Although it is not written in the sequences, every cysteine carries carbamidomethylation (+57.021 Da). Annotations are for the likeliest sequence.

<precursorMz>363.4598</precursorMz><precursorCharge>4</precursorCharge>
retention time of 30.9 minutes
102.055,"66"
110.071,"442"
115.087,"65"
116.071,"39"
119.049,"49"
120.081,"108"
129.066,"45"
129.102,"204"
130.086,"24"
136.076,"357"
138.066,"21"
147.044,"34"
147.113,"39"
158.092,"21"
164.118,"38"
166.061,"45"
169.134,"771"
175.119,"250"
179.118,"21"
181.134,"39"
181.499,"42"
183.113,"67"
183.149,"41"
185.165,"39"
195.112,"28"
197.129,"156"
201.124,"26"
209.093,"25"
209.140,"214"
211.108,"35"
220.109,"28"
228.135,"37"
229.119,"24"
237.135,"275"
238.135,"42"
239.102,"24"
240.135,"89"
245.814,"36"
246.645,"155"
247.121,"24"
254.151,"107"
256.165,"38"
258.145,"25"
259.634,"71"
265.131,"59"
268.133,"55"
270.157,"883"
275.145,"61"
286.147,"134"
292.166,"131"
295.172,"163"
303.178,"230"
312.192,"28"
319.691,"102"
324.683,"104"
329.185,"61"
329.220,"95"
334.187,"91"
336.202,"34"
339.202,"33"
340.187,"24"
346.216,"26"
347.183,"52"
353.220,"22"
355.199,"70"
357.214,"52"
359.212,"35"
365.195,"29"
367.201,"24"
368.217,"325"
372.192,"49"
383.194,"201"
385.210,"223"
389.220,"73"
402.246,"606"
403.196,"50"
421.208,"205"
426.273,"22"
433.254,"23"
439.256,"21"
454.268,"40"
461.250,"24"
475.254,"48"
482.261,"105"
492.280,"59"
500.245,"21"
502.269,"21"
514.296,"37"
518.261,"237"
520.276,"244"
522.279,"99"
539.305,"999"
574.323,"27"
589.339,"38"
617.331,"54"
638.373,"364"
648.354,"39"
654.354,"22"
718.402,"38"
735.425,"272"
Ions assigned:
175.119,y1
303.178,y2
402.246,y3
539.305,y4
270.157,y4^2+
638.373,y5
319.691,y5^2+
735.425,y6
368.217,y6^2+
245.814,y6^3+
292.166,b2
421.208,b3
211.108,b3^2+
520.276,b4
617.331,b5
158.092,y1-NH3
522.279,y4-NH3
718.402,y6-NH3
403.196,b3-H2O
502.269,b4-H2O
492.280,a4
589.339,a5
169.134,internal VP-CO
197.129,internal VP
201.124,internal EV-CO
209.140,internal VH-CO
228.135,internal VQ
229.119,internal EV
237.135,internal VH
240.135,internal KE-H2O
258.145,internal KE
334.187,internal PVH
336.202,internal VHV
339.202,internal KEV-H2O
357.214,internal KEV
365.195,internal HVQ
433.254,internal VPVH
454.268,internal KEVP
102.055,imm. E
110.071,imm. H
136.076,imm. Y
First choice: YKEVPVPVHVQR 99%
Modified residues: none
Monoisotopic mass: 1449.8092 Da
Mass error: +0.6 ppm
Share of listed intensity explained: 68%
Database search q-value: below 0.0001
Protein: Alveolin domain containing intermediate filament IMC4 (ALV4, A0A125YPZ0)
Organism: Toxoplasma gondii
Precursor neutral mass: 1449.810 Da
Residues the ladder does not order: Y1-K2

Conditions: Material from Toxoplasma gondii ME49 was analysed. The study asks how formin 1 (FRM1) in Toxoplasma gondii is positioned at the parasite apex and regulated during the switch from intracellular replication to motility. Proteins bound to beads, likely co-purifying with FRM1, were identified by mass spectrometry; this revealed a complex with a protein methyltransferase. Recorded for this sample: strain: ME49; extract: in-gel tryptic digest. Enzyme used for proteolysis: trypsin. The measurements were made on Orbitrap Eclipse.